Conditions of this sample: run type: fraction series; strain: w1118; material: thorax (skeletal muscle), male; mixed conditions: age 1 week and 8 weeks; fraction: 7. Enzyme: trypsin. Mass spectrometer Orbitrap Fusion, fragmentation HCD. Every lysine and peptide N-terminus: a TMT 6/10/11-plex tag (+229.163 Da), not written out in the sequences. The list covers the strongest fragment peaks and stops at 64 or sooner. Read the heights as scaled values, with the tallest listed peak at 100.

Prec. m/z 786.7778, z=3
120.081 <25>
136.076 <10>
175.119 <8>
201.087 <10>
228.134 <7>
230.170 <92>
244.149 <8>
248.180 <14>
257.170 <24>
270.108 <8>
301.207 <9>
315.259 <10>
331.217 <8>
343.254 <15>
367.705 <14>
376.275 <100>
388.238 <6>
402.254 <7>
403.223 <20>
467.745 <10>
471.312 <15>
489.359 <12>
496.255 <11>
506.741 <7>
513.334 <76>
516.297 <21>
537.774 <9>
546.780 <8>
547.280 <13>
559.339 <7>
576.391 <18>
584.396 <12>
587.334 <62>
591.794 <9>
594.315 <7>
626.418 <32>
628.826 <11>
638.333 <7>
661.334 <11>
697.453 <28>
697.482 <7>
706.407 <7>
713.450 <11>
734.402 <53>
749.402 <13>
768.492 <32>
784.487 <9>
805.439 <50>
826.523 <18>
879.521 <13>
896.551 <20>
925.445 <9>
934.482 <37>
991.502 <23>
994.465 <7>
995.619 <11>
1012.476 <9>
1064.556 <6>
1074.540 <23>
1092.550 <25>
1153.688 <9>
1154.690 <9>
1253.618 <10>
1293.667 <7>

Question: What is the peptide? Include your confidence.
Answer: ASQAFAEGTISAVQAALHK (99%)

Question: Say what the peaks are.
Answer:
- 376.275: y1
- 513.334: y2
- 257.170: y2++
- 626.418: y3
- 697.453: y4
- 768.492: y5
- 896.551: y6
- 995.619: y7
- 1153.688: y9
- 301.207: b1
- 388.238: b2
- 516.297: b3
- 587.334: b4
- 734.402: b5
- 805.439: b6
- 934.482: b7
- 991.502: b8
- 1092.550: b9
- 879.521: y6-NH3
- 1074.540: b9-H2O
- 559.339: a4
- 706.407: a5
- 1064.556: a9
- 201.087: internal-AE
- 228.134: internal-VQ
- 120.081: imm F
- 230.170: cleaved tag
- 1154.690: y9 iso1

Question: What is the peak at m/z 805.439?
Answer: m/z 805.439: b6, the first 6 residues (ASQAFA), charge 1+.

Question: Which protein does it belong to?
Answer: Rootletin, isoform D (Root, Q9VCD1), residues 492 to 510.